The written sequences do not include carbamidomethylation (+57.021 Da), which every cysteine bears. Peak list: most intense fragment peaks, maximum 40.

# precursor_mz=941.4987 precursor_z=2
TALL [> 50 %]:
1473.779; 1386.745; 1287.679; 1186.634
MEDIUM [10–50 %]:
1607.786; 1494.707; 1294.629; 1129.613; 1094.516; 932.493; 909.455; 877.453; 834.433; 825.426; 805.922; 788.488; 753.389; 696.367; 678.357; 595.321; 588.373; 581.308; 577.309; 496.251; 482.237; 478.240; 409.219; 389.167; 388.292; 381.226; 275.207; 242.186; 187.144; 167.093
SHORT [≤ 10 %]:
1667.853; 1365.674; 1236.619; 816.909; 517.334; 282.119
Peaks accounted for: 275.207 y2 +KK, 388.292 y3 +L, 517.334 y4 +E, 588.373 y5 +A, 788.488 y7 +TV, 1129.613 y10 +PED, 1186.634 y11 +G, 1287.679 y12 +T, 1386.745 y13 +V, 1473.779 y14 +S, 805.922 y15(2+) +H, 1667.853 y16 +G, 834.433 y16(2+), 409.219 b4, 496.251 b5 +S, 595.321 b6 +V, 696.367 b7 +T, 753.389 b8 +G, 1094.516 b11 +PED, 1294.629 b13 +TV, 1365.674 b14 +A, 1494.707 b15 +E, 1607.786 b16 +L, 825.426 y16-H2O(2+), 478.240 b5-H2O, 577.309 b6-H2O, 678.357 b7-H2O, 187.144 a2, 381.226 a4, 932.493 precursor-H2O(2+), 242.186 internal LK, 282.119 internal GHS
Call: TIGHSVTGPEDTVAELKK
Assignment confidence: 99%
Calculated mass: 1880.9844 Da | Precursor error: -0.8 ppm | Bonds covered: 12 of 17 | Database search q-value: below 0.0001

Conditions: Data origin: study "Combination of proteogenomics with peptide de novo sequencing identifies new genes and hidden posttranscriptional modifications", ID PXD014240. This one is from Sordaria macrospora. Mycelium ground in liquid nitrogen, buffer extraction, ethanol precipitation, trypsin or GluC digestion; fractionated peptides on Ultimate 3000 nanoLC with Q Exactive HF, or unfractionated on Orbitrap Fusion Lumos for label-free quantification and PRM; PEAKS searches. The sample: strain: R19027 (wild type); genotype: wild type; genome: PRJNA391581; material: mycelium; time: 7 days; medium: BMM liquid medium; method: trypsin digestion, pH 8. Proteins were cut into peptides with trypsin.